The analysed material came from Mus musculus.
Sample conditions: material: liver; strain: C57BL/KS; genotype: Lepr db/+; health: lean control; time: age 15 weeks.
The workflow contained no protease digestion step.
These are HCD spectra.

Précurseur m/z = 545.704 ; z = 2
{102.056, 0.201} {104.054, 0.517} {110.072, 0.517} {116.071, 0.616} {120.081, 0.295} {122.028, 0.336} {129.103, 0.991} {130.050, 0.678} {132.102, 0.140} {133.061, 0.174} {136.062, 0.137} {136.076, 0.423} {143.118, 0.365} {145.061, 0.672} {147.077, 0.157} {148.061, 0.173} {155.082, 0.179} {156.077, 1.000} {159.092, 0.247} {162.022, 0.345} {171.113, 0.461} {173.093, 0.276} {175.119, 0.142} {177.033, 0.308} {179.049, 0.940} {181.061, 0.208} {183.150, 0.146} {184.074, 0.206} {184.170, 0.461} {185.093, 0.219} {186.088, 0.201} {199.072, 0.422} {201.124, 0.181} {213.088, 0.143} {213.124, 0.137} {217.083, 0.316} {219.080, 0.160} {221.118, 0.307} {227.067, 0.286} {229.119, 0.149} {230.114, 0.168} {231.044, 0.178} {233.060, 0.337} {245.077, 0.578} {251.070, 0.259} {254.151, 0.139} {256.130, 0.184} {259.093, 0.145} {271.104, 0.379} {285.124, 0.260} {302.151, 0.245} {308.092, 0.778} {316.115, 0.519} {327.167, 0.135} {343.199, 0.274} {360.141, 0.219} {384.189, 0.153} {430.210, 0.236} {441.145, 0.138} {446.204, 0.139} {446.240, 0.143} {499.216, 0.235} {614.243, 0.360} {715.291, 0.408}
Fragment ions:
156.08,y1
245.08,b2
104.05,Imm-M
110.07,Imm-H
715.29,y6
271.10,y2
614.24,y5
217.08,a2
227.07,b2-H2O
499.22,y4
102.06,a1
384.19,y3
Rank 1: EDMTDDLDH, almost certain, 99%
Modifications: none
Formula: C42H63N11O21S
Share of listed intensity explained: 24%
Bonds covered: 7 of 8
Organism: Mus musculus
Precursor neutral mass: 1089.393 Da